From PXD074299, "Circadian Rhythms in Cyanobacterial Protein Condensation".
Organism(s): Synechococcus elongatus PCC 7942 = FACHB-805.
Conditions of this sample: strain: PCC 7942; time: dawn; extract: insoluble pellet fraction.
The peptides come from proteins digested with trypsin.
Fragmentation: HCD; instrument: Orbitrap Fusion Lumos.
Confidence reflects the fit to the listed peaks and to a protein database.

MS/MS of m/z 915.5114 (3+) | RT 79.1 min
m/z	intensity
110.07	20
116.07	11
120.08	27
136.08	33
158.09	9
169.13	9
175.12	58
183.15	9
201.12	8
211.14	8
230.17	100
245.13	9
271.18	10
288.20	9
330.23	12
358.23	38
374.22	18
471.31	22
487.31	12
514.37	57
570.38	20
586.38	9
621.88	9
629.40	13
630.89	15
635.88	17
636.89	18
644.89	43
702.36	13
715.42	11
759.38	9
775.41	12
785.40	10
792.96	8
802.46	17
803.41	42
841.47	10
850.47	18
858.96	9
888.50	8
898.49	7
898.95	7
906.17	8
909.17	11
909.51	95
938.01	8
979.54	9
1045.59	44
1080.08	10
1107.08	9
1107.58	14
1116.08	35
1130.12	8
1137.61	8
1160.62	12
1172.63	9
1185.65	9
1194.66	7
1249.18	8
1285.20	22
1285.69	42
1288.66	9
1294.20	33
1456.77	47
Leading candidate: none found